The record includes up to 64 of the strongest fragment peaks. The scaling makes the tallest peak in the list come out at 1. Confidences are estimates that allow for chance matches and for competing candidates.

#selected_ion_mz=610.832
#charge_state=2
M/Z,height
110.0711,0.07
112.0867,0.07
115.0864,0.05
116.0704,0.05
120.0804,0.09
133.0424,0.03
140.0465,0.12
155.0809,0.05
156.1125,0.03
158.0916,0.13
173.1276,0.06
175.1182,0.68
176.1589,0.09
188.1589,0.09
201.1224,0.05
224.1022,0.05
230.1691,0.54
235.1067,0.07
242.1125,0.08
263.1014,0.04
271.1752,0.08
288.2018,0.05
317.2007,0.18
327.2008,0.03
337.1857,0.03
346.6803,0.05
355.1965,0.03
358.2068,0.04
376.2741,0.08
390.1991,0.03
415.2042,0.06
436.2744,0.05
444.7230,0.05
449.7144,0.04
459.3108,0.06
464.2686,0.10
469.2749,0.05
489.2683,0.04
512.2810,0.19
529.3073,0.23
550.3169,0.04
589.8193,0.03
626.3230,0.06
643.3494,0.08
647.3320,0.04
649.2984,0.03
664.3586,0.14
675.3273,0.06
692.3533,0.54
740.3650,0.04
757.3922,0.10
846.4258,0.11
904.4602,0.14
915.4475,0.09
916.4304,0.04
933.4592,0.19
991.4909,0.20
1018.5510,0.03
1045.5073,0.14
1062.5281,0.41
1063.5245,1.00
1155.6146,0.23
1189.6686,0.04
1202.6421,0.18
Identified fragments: y1 +R (175.1182), y2 +L (288.2018), y5 +PGS (529.3073), y6 +N (643.3494), y7 +N (757.3922), y8 +F (904.4602), b1 +(+229.16)-S (317.2007), b2 +F (464.2686), b4 +NN (692.3533), b6 +PG (846.4258), b7 +S (933.4592), y1-NH3 (158.0916), y2-NH3 (271.1752), y3-NH3 (358.2068), y5-NH3 (512.2810), y6-NH3 (626.3230), y7-NH3 (740.3650), b4-NH3 (675.3273), b7-H2O (915.4475), b7-NH3 (916.4304), a2 (436.2744), a3 (550.3169), a4 (664.3586), PG internal (155.0809), SL-CO internal (173.1276), SL internal (201.1224), PGS-H2O internal (224.1022), PGS internal (242.1125), PGSL internal (355.1965), immonium R-NH3 (112.0867), immonium F (120.0804), tag ion (230.1691)
Peptide call: (+229.16)-SFNNPGSLR, probability 0.99
Calculated mass: 1219.6512 Da; Bond coverage: 7 of 8; Protein match: C2H2-type domain-containing protein (NEMVEDRAFT_v1g21003, A7S2E0); Residues: 101-109; Species: Nematostella vectensis

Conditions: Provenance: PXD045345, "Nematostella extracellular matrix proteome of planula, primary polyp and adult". The origin of the sample is Nematostella vectensis. Digestion of the proteins employed trypsin. Spectrometer: Q Exactive.